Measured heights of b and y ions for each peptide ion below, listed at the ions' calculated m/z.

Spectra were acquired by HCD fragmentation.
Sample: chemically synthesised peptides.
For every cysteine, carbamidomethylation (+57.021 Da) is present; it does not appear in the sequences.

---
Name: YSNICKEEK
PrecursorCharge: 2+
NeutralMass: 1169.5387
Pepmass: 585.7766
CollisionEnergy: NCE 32
m_z: [147.113,251.103,276.155,365.146,403.707,405.198,460.729,478.230,504.245,533.293,693.324,806.408,895.398,920.451,1007.483,1024.440]
h: [77,44,34,28,9,17,34,10,80,23,100,42,15,57,54,15]
annotation: ["y1+","b2+","y2+","b3+","y6++","y3+","y7++","b4+","y8++","y4+","y5+","y6+","b7+","y7+","y8+","b8+"]

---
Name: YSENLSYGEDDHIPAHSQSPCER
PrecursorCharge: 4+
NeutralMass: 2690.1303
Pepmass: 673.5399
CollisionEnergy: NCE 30
m_z: [175.119,251.103,281.126,380.145,473.558,494.188,500.717,511.900,550.243,561.245,584.762,593.257,607.272,612.264,639.275,641.304,648.277,666.618,695.629,709.833,733.324,767.347,771.338,776.336,814.352,824.860,843.363,863.368,889.382,917.892,999.424,1000.427,1042.940,1043.432,1099.482,1156.503,1168.516]
h: [7,43,2,4,3,10,17,6,5,17,51,2,9,36,4,11,17,45,100,15,29,12,17,11,12,11,17,26,11,56,32,19,46,49,6,3,38]
annotation: ["y1+","b2+","y4++","b3+","y12+++","b4+","y8++","y13+++","y14+++","y4+","y10++","y15+++","b5+","y16+++","b17+++","y11++","y5+","y17+++","y18+++","y12++","y19+++","y13++","y20+++","y6+","y21+++","y14++","y22+++","y7+","y15++","y16++","y17++","y8+","y18++","b9+","y19++","y20++","y10+"]

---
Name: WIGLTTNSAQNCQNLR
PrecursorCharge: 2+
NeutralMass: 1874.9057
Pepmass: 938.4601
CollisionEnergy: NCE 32
m_z: [175.119,288.203,300.171,357.192,402.246,470.276,530.305,690.335,804.378,932.437,1003.474,1090.506,1204.549,1305.596,1406.644,1519.728,1576.750,1689.834]
h: [30,11,32,58,17,3,15,24,43,44,55,60,65,78,100,10,94,6]
annotation: ["y1+","y2+","b2+","b3+","y3+","b4+","y4+","y5+","y6+","y7+","y8+","y9+","y10+","y11+","y12+","y13+","y14+","y15+"]

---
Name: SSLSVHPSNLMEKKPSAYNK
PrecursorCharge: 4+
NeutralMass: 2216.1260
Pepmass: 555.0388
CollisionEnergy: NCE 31
m_z: [147.113,175.071,261.156,288.155,306.161,340.174,375.187,404.222,468.269,495.256,511.767,532.790,536.280,577.287,581.966,582.288,598.311,611.315,614.989,644.000,679.341,681.695,710.705,711.874,755.390,795.400,803.917,807.436,872.446,965.496,1064.573]
h: [12,40,6,3,8,5,2,4,8,2,7,4,20,2,33,32,9,3,8,70,39,100,29,4,3,10,70,7,18,4,3]
annotation: ["y1+","b2+","y2+","b3+","b6++","y6++","b4+","y7++","y8++","y4+","b10++","y9++","y14+++","b11++","y15+++","y5+","y10++","b6+","y16+++","y17+++","y6+","y18+++","y19+++","y12++","y13++","b8+","y14++","y7+","y15++","y17++","y9+"]

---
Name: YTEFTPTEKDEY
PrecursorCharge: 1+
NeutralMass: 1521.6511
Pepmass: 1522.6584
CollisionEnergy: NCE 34
m_z: [265.118,394.161,426.151,541.229,554.246,642.277,683.288,739.330,784.336,881.389,969.420,982.436,1129.505,1212.542,1341.584,1359.595]
h: [29,33,2,11,70,12,25,2,12,100,3,15,2,12,9,4]
annotation: ["b2+","b3+","y3+","b4+","y4+","b5+","y5+","b6+","y6+","y7+","b8+","y8+","y9+","b10+","b11+","y11+"]

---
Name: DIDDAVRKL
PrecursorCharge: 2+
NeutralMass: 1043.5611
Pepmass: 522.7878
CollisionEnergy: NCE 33
m_z: [132.102,229.118,260.197,293.705,344.145,351.219,408.732,416.298,457.241,459.172,465.274,515.366,530.209,586.404,701.430,785.379,816.457,913.474]
h: [4,21,5,2,6,6,17,8,1,3,8,12,2,27,29,2,100,2]
annotation: ["y1+","b2+","y2+","y5++","b3+","y6++","y7++","y3+","b8++","b4+","y8++","y4+","b5+","y5+","y6+","b7+","y7+","b8+"]

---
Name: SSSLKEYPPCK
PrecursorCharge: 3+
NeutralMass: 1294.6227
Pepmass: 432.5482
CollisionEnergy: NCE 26
m_z: [147.113,175.071,251.128,307.143,404.196,461.229,501.249,517.771,561.287,575.266,604.803,632.325,664.312,793.355,795.388,921.450]
h: [11,27,42,7,62,19,85,11,100,2,42,26,14,12,27,8]
annotation: ["y1+","b2+","y4++","y2+","y3+","y7++","y4+","y8++","y9++","b10++","y10++","b6+","y5+","y6+","b7+","y7+"]

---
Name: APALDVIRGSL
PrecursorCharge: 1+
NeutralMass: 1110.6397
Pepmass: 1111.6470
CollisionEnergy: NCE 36
m_z: [169.097,240.134,353.218,432.257,468.245,545.341,567.314,644.409,680.398,759.436,836.499,893.520,943.557,980.552]
h: [33,41,12,15,57,9,33,100,11,13,25,6,10,13]
annotation: ["b2+","b3+","b4+","y4+","b5+","y5+","b6+","y6+","b7+","y7+","b8+","b9+","y9+","b10+"]